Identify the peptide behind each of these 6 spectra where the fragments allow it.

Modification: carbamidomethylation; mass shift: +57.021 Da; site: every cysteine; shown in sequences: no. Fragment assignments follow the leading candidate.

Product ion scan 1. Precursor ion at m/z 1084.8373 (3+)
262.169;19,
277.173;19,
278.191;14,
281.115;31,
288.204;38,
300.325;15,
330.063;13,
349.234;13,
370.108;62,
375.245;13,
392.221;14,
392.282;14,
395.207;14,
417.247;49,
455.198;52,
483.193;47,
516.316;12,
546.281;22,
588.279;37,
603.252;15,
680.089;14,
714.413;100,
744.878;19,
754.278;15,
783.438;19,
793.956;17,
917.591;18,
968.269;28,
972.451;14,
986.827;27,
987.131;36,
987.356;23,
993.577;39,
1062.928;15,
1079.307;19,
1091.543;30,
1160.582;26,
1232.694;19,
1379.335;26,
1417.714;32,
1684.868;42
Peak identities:
288.204	y2
392.221	y7-98^2+
417.247	y3
516.316	y4
546.281	y9^2+
588.279	b5
714.413	y6
744.878	y14-98^2+
783.438	y7-98
993.577	y9-98
1160.582	y10-98
1417.714	y13-98
1684.868	y16-98
Peptide candidates:
- LNCSLLSSESTFMPVASGLS(ph)PLS(ph)PTVELR: highly likely, 85%

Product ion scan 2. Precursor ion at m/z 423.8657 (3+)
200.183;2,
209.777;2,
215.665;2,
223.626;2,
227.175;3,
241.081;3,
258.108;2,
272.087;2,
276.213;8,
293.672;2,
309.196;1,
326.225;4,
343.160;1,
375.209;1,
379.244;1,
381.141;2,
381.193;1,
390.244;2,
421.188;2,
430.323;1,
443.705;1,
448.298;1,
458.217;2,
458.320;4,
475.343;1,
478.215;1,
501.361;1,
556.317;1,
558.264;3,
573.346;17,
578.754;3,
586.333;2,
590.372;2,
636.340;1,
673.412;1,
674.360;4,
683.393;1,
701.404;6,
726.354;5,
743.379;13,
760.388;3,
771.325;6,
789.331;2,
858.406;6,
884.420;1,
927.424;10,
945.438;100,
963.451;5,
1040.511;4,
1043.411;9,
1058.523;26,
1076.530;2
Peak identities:
223.626	y3^2+
227.175	b2
421.188	y6^2+
558.264	y4-17
578.754	y9^2+
674.360	y5
726.354	b7-98
743.379	y6-98
858.406	y7-98
945.438	y8-98
1043.411	y8
1058.523	y9-98
Peptide candidates:
- LISDS(ph)VERDR: more likely than not, 80%
- LIS(ph)DSVERDR: less likely, 20%
The peaks do not settle the modification site.

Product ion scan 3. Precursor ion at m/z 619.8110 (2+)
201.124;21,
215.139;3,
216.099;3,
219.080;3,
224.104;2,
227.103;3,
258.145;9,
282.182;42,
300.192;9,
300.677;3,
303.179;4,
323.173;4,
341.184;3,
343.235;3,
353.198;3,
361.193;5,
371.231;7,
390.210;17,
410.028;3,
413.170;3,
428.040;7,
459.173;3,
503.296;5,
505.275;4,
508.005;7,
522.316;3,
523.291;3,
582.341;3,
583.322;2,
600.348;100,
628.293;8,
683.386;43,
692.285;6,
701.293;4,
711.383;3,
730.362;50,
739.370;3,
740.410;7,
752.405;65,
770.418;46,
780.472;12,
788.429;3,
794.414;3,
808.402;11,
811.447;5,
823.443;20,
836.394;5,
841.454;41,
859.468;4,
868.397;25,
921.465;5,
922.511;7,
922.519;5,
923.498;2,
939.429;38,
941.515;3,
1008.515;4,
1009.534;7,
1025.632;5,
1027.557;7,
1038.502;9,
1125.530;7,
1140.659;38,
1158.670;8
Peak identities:
201.124	b2
216.099	int SQ
258.145	int SVA
282.182	b3-18
300.192	b3
300.677	y5^2+
303.179	y2
343.235	a4
371.231	b4
390.210	y3
503.296	y4
582.341	y5-18
583.322	y5-17
600.348	y5
683.386	y6-98
770.418	y7-98
841.454	y8-98
868.397	y7
939.429	y8
1027.557	y10-98
1038.502	y9
1125.530	y10
Peptide candidates:
- LSVAST(ph)PISQR: almost certain, 98%

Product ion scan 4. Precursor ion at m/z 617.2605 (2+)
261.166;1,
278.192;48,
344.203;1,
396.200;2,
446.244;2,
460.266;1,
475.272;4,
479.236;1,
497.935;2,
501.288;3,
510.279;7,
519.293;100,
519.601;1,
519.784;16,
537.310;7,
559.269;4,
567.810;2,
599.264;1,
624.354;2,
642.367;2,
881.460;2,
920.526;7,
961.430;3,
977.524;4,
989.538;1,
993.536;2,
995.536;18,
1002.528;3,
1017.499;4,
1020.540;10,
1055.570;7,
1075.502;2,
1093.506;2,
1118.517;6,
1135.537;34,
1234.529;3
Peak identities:
446.244	y3
624.354	y5-18
642.367	y5
961.430	b8-98
Peptide candidates:
- S(ph)RST(ph)PVRDR: about even, 55%
- S(ph)RS(ph)TPVRDR: less likely, 20%
- SRS(ph)T(ph)PVRDR: less likely, 15%
The peaks do not settle the modification site.

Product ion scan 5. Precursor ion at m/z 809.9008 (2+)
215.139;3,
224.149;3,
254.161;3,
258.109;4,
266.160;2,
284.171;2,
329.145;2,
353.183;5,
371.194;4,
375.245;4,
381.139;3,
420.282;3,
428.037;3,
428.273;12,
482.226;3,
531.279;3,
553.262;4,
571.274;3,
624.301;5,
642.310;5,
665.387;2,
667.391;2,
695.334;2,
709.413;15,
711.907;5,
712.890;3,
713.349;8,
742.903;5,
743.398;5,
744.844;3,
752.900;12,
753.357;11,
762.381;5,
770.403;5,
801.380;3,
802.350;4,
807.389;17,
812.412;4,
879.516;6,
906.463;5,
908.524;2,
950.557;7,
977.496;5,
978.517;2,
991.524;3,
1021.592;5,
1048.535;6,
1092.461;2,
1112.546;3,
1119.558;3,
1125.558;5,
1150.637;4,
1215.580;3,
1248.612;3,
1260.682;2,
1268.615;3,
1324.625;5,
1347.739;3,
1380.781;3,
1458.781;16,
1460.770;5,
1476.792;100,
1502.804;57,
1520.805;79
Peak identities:
215.139	a2
329.145	int QEA
353.183	b3-18
371.194	b3
428.273	y3
482.226	b4-18
553.262	b5-18
571.274	b5
624.301	b6-18
642.310	b6
695.334	b7-18
709.413	y6-98
713.349	b7
807.389	y6
812.412	b8
879.516	y8-98
906.463	y7
950.557	y9-98
977.496	y8
1021.592	y10-98
1048.535	y9
1150.637	y11-98
1248.612	y11
Peptide candidates:
- ELQEAAAVPTT(ph)PRR: more likely than not, 80%
- ELQEAAAVPT(ph)TPRR: less likely, 20%
The peaks do not settle the modification site.

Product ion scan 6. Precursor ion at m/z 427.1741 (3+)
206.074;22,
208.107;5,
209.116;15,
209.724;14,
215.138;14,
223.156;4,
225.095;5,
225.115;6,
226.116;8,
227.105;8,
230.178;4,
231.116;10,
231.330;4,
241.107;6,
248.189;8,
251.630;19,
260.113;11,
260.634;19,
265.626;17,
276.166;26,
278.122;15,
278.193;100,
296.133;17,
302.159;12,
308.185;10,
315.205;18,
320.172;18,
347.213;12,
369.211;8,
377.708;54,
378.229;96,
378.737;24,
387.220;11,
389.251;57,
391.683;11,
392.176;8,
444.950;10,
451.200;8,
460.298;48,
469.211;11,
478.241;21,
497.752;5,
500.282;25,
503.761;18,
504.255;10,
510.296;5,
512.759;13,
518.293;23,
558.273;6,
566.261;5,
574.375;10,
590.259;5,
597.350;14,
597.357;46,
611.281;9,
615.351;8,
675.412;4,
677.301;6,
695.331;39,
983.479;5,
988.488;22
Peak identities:
276.166	y2
389.251	y3
500.282	y4-18
518.293	y4
615.351	y5
Peptide candidates:
- SSRS(ph)S(ph)PELTR: less likely, 30%
- S(ph)SRSS(ph)PELTR: less likely, 20%
- SS(ph)RSS(ph)PELTR: less likely, 20%
- S(ph)SRS(ph)SPELTR: less likely, 5%
The peaks do not settle the modification site.

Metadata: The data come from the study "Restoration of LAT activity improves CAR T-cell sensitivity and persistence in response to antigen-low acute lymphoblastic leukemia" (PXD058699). Species of origin: Homo sapiens. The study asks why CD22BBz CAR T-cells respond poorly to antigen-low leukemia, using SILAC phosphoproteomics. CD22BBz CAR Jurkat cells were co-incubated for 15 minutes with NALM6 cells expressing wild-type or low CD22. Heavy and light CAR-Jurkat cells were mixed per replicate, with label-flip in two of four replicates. The sample was digested using trypsin. Mass spectrometer: Q Exactive HF-X. The peak lists were processed by MaxQuant, which moves fragments of known charge to their 1+ m/z.